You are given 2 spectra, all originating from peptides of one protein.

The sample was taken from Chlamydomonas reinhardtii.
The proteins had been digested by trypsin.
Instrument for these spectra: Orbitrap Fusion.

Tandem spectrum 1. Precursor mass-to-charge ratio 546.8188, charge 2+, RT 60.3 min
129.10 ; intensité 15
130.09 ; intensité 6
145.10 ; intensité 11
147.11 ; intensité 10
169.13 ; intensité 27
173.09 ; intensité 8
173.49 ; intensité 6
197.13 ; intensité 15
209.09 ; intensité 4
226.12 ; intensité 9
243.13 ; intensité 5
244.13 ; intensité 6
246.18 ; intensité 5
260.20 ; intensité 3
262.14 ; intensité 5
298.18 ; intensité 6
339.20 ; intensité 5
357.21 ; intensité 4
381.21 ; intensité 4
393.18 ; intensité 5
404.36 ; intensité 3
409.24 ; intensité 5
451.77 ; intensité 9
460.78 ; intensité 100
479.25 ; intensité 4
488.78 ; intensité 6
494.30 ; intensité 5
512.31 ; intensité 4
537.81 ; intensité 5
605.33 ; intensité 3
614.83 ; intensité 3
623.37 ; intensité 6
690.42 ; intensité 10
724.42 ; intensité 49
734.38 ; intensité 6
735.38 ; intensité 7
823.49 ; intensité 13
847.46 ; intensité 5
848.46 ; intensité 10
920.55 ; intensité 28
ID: ATPVTTIYVK
Conf.: confident, 99%
Also possible: n/a
Matched peaks: 129.10 y1-H2O, 130.09 y1-NH3, 145.10 a2, 147.11 y1, 169.13 int PV-CO, 173.09 b2, 197.13 int PV, 246.18 y2, 298.18 int TPV, 409.24 y3, 451.77 y8-H2O(2+), 460.78 y8(2+), 479.25 int TTIY, 512.31 int PVTTI, 537.81 precursor-H2O(2+), 623.37 y5, 724.42 y6, 823.49 y7, 847.46 b8, 920.55 y8

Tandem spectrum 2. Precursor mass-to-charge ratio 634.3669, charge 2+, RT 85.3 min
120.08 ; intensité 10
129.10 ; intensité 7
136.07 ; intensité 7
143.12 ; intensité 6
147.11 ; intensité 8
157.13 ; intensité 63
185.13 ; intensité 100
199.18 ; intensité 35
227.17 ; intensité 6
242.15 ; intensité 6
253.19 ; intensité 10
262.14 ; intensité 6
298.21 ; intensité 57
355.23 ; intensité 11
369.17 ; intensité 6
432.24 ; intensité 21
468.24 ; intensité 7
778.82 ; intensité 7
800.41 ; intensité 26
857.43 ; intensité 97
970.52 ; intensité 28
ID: AILIGPAAEVADK
Conf.: confident, 99%
Also possible: n/a
Matched peaks: 129.10 y1-H2O, 147.11 y1, 157.13 a2, 185.13 b2, 199.18 int IL-CO, 227.17 int IL, 262.14 y2, 298.21 b3, 432.24 y4, 468.24 int PAAEV, 800.41 y8, 857.43 y9, 970.52 y10

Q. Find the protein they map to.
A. GST N-terminal domain-containing protein (CHLRE_10g456750v5, A8I0K9).

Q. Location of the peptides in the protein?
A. ATPVTTIYVK (2-11), AILIGPAAEVADK (110-122).

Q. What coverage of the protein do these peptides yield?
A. Of 226 residues, they cover 23 (10%).